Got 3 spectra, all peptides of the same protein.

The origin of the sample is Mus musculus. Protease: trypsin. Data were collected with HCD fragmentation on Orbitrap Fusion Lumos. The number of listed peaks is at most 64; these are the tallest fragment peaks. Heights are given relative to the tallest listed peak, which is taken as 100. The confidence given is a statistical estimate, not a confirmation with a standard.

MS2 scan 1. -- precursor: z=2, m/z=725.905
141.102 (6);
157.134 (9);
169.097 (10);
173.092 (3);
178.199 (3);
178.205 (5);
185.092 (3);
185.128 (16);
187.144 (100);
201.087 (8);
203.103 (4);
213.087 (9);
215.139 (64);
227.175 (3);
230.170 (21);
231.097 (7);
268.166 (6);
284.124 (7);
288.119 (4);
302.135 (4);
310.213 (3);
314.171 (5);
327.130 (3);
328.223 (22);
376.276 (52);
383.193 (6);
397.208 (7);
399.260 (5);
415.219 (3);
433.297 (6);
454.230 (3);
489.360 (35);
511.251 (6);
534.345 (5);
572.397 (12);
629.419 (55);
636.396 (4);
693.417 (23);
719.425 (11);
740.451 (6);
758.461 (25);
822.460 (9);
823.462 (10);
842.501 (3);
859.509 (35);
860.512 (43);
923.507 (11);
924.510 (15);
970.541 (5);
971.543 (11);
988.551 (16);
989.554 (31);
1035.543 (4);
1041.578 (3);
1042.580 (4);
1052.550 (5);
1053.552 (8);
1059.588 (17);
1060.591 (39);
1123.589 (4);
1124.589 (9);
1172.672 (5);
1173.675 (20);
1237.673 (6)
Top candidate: TILAETEGM[Oxidation]LK[TMT6plex] [very high, 99%]
Fragment matches:
* 376.276 = y1
* 489.360 = y2
* 636.396 = y3
* 693.417 = y4
* 822.460 = y5
* 923.507 = y6
* 1052.550 = y7
* 1123.589 = y8
* 215.139 = b2
* 328.223 = b3
* 399.260 = b4
* 572.397 = y3-CH4SO
* 629.419 = y4-CH4SO
* 758.461 = y5-CH4SO
* 859.509 = y6-CH4SO
* 988.551 = y7-CH4SO
* 1059.588 = y8-CH4SO
* 1172.672 = y9-CH4SO
* 310.213 = b3-H2O
* 187.144 = a2
* 284.124 = internal AET-H2O
* 288.119 = internal TEG
* 302.135 = internal AET
* 314.171 = internal LAE
* 415.219 = internal LAET
* 230.170 = intact tag

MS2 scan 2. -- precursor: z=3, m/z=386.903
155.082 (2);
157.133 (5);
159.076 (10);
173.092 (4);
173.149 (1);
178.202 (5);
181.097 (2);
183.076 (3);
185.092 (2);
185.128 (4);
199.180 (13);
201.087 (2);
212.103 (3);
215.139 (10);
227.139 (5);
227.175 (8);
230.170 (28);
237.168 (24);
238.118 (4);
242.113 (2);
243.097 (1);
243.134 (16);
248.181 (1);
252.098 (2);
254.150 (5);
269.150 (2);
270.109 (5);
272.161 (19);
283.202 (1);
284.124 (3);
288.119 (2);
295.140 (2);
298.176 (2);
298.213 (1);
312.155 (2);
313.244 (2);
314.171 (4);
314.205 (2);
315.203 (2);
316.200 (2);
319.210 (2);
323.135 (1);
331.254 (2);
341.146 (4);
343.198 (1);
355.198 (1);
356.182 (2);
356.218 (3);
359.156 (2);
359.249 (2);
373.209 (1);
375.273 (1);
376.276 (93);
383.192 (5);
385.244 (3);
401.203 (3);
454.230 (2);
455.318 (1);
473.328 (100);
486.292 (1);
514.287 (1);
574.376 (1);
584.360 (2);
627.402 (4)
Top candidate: SAILEATPK[TMT6plex] [very high, 99%]
Fragment matches:
* 376.276 = y1
* 473.328 = y2
* 237.168 = y2^2
* 574.376 = y3
* 159.076 = b2
* 272.161 = b3
* 385.244 = b4
* 514.287 = b5
* 359.249 = y1-NH3
* 455.318 = y2-H2O
* 627.402 = y4-H2O
* 314.205 = y4-H2O^2
* 254.150 = b3-H2O
* 486.292 = a5
* 155.082 = internal AT-H2O
* 157.133 = internal AI-CO
* 173.092 = internal AT
* 183.076 = internal EA-H2O
* 185.128 = internal AI
* 199.180 = internal IL-CO
* 201.087 = internal EA
* 215.139 = internal LE-CO
* 227.175 = internal IL
* 243.134 = internal LE
* 298.213 = internal AIL
* 314.171 = internal LEA
* 356.218 = internal ILE
* 230.170 = intact tag

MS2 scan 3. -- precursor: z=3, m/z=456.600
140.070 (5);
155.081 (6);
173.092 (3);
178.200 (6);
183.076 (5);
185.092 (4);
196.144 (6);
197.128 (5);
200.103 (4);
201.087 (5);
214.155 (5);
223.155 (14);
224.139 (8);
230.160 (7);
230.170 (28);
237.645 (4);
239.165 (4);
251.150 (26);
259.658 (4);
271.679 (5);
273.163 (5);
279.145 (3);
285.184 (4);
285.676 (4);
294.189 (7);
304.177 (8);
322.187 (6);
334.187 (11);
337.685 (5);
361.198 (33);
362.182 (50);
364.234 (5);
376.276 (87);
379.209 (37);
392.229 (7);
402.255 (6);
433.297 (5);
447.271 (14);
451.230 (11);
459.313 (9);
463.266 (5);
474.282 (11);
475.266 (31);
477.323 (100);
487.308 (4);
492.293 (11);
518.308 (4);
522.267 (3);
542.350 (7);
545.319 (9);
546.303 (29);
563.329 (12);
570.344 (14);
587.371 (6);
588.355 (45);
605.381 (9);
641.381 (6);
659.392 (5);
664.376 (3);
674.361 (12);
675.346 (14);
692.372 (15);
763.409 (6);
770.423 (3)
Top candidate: QLHLAEAQTK[TMT6plex] [very high, 99%]
Fragment matches:
* 376.276 = y1
* 477.323 = y2
* 239.165 = y2^2
* 605.381 = y3
* 379.209 = b3
* 492.293 = b4
* 563.329 = b5
* 692.372 = b6
* 763.409 = b7
* 459.313 = y2-H2O
* 230.160 = y2-H2O^2
* 587.371 = y3-H2O
* 588.355 = y3-NH3
* 294.189 = y3-H2O^2
* 659.392 = y4-NH3
* 224.139 = b2-H2O
* 361.198 = b3-H2O
* 362.182 = b3-NH3
* 474.282 = b4-H2O
* 475.266 = b4-NH3
* 237.645 = b4-H2O^2
* 545.319 = b5-H2O
* 546.303 = b5-NH3
* 273.163 = b5-H2O^2
* 674.361 = b6-H2O
* 675.346 = b6-NH3
* 337.685 = b6-H2O^2
* 214.155 = a2
* 664.376 = a6
* 173.092 = internal AE-CO
* 183.076 = internal AE-H2O
* 200.103 = internal AQ
* 201.087 = internal AE
* 223.155 = internal LH-CO
* 251.150 = internal LH
* 322.187 = internal HLA
* 364.234 = internal LHL
* 451.230 = internal HLAE
* 230.170 = intact tag

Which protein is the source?
Ribosome-binding protein 1 (Rrbp1, Q99PL5).